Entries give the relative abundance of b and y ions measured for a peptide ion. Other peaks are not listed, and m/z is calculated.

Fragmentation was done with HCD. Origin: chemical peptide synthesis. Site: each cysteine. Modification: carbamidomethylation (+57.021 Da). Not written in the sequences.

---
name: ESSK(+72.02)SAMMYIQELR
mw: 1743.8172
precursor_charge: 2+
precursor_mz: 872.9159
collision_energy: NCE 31
mz: [175.119, 217.082, 288.203, 304.114, 417.246, 545.304, 591.262, 621.305, 658.388, 662.299, 721.363, 729.318, 793.340, 808.395, 821.452, 924.380, 952.492, 1083.533, 1087.443, 1154.570, 1200.527, 1241.602, 1441.718, 1528.750]
i: [58, 7, 35, 4, 21, 39, 4, 8, 44, 5, 2, 1, 2, 13, 63, 1, 85, 69, 1, 60, 1, 100, 11, 5]
ion: ["y1", "b2", "y2", "b3", "y3", "y4", "b5", "y10++", "y5", "b6", "y11++", "b12++", "b7", "y13++", "y6", "b8", "y7", "y8", "b9", "y9", "b10", "y10", "y11", "y12"]

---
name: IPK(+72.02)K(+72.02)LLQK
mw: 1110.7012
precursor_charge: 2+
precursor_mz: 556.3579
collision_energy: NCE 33
mz: [147.113, 211.144, 275.171, 306.192, 362.734, 388.255, 411.260, 451.289, 499.816, 501.340, 611.376, 701.456, 724.460, 837.544, 901.572, 998.624]
i: [16, 3, 5, 1, 2, 5, 4, 1, 100, 3, 19, 11, 14, 2, 14, 19]
ion: ["y1", "b2", "y2", "b4++", "b5++", "y3", "b3", "y6++", "y7++", "y4", "b4", "y5", "b5", "b6", "y6", "y7"]

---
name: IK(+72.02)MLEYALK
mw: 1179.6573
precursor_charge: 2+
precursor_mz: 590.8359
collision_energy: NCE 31
mz: [147.113, 260.197, 314.207, 331.234, 344.191, 434.236, 445.248, 461.241, 494.297, 534.294, 558.332, 623.340, 687.375, 736.424, 850.438, 867.464, 921.475, 1034.559, 1067.581]
i: [31, 20, 68, 18, 1, 2, 22, 2, 25, 13, 4, 17, 4, 31, 1, 100, 2, 1, 35]
ion: ["y1", "y2", "b2", "y3", "b5++", "y7++", "b3", "b7++", "y4", "y8++", "b4", "y5", "b5", "y6", "b6", "y7", "b7", "b8", "y8"]

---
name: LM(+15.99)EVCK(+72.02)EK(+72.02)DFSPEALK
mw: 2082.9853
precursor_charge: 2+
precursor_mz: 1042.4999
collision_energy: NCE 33
mz: [147.113, 260.197, 261.127, 331.234, 390.169, 557.329, 644.361, 791.430, 906.457, 1106.573, 1235.615]
i: [86, 20, 45, 22, 100, 78, 20, 32, 21, 53, 56]
ion: ["y1", "y2", "b2", "y3", "b3", "y5", "y6", "y7", "y8", "y9", "y10"]

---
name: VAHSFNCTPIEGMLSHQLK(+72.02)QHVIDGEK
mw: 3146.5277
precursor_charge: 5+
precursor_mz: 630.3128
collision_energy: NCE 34
mz: [147.113, 171.113, 276.155, 308.172, 328.661, 333.177, 395.204, 399.211, 448.204, 501.935, 530.946, 542.272, 561.288, 563.299, 568.641, 619.841, 631.328, 656.315, 660.356, 674.342, 683.870, 712.037, 744.388, 752.399, 778.070, 795.915, 797.415, 852.457, 917.978, 925.474, 946.488, 1011.010, 1067.552, 1125.590, 1238.674, 1366.733, 1489.218, 1503.791, 1590.823]
i: [30, 7, 4, 20, 13, 54, 9, 7, 23, 6, 3, 12, 34, 6, 7, 8, 16, 44, 23, 36, 6, 18, 87, 29, 4, 32, 29, 20, 12, 16, 53, 100, 27, 20, 18, 12, 4, 6, 4]
ion: ["y1", "b2", "y2", "b3", "b6++", "y3", "b4", "y7++", "y4", "y12+++", "y13+++", "b5", "y5", "y9++", "y14+++", "y10++", "y16+++", "b6", "y6", "y17+++", "y11++", "y18+++", "y19+++", "y12++", "y20+++", "y13++", "y7", "y14++", "y15++", "y8", "y16++", "y17++", "y18++", "y9", "y10", "y11", "y25++", "y12", "y13"]

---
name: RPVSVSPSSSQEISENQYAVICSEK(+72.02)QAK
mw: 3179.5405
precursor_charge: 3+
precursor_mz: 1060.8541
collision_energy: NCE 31
mz: [147.113, 218.150, 254.161, 346.208, 362.211, 449.243, 492.759, 539.330, 546.325, 556.788, 621.310, 626.362, 677.852, 762.399, 785.889, 805.896, 842.910, 906.940, 984.511, 988.471, 1023.990, 1034.996, 1073.524, 1112.569, 1130.066, 1210.082, 1241.612, 1354.696, 1418.177, 1496.741, 1570.771]
i: [37, 32, 26, 25, 4, 2, 8, 40, 16, 26, 68, 64, 22, 63, 4, 13, 10, 100, 5, 25, 21, 8, 16, 7, 2, 9, 34, 39, 3, 8, 3]
ion: ["y1", "y2", "b2", "y3", "b7++", "b9++", "b10++", "b5", "y4", "b11++", "b12++", "b6", "b13++", "y6", "b15++", "y13++", "b16++", "b17++", "b10", "b18++", "b19++", "y17++", "b20++", "b11", "b21++", "b22++", "b12", "b13", "b25++", "y12", "b15"]

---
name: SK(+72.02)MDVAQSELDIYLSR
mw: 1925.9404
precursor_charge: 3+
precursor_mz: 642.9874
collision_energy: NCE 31
mz: [175.119, 262.151, 288.155, 326.195, 352.668, 375.235, 416.697, 419.196, 440.250, 534.223, 538.298, 633.291, 651.382, 704.328, 766.409, 833.406, 879.493, 919.419, 1008.536, 1048.462, 1095.568, 1508.759]
i: [35, 22, 36, 2, 24, 15, 4, 13, 3, 24, 59, 33, 52, 26, 100, 2, 56, 1, 34, 10, 16, 2]
ion: ["y1", "y2", "b2", "y5++", "b6++", "y3", "b7++", "b3", "y7++", "b4", "y4", "b5", "y5", "b6", "y6", "b14++", "y7", "b8", "y8", "b9", "y9", "y13"]

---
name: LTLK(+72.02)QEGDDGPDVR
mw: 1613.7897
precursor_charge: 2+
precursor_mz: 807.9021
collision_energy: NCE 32
mz: [175.119, 215.139, 274.187, 328.223, 389.214, 480.207, 486.267, 528.339, 543.289, 544.236, 644.294, 656.398, 658.315, 671.312, 700.836, 751.360, 773.342, 785.440, 830.364, 842.462, 959.406, 1072.516, 1087.465, 1287.581, 1400.665, 1501.713]
i: [29, 29, 100, 1, 2, 1, 8, 13, 62, 1, 16, 4, 25, 1, 4, 1, 9, 3, 47, 1, 56, 1, 60, 28, 6, 1]
ion: ["y1", "b2", "y2", "b3", "y3", "y9++", "y4", "b4", "y5", "y10++", "y11++", "b5", "y6", "b12++", "y12++", "y13++", "y7", "b6", "y8", "b7", "y9", "b9", "y10", "y11", "y12", "y13"]